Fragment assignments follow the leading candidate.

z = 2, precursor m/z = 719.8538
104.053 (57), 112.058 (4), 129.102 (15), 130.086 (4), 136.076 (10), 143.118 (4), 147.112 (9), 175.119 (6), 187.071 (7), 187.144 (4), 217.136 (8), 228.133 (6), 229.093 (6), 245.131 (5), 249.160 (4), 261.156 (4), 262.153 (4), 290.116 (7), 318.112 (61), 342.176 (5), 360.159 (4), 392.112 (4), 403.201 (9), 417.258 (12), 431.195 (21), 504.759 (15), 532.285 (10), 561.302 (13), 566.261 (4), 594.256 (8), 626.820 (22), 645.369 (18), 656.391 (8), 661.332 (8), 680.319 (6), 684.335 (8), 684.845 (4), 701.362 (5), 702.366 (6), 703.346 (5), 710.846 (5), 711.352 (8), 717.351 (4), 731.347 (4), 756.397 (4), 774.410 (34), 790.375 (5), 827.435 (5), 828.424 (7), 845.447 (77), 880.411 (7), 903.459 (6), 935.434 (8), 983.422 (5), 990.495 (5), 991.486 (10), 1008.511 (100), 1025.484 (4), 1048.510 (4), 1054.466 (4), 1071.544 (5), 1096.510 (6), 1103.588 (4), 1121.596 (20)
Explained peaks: y8 = 1008.511 | y7 = 845.447 | b3 = 318.112 | immonium M = 104.053 | y6 = 774.410 | y10++ = 626.820 | b4 = 431.195 | y9 = 1121.596 | y5 = 645.369 | y8++ = 504.759 | y1-H2O = 129.102 | y9++ = 561.302 | y3 = 417.258 | y4 = 532.285 | y8-NH3 = 991.486 | immonium Y = 136.076 | a4 = 403.201 | y1 = 147.112 | internal ML-CO = 217.136 | y11++ = 684.335 | precursor-H2O++ iso1 = 711.352 | b5 = 594.256 | b2 = 187.071 | y7-NH3 = 828.424 | a3 = 290.116 | precursor-H2O++ = 710.846 | internal ML = 245.131 | y8-H2O = 990.495 | y7-H2O = 827.435 | y1-NH3 = 130.086 | internal DML = 360.159 | a5 = 566.261 | y6-H2O = 756.397 | y9-H2O = 1103.588 | y2 = 261.156
Sequence: ADMLYAEIDRNK - 0.99
Modifications: none; Precursor error: +0.6 ppm; Matched intensity: 80%; Backbone bonds with an ion: 11 of 11; Precursor neutral mass: 1437.693 Da; Residues the ladder does not order: none

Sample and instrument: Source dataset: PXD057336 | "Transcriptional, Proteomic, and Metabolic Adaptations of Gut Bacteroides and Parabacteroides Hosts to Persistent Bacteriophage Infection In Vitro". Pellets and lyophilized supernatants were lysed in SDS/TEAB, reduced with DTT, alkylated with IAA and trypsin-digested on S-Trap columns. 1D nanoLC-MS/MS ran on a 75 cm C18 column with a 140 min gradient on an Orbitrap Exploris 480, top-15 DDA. Protease: trypsin. Measured on Orbitrap Exploris 480 (HCD).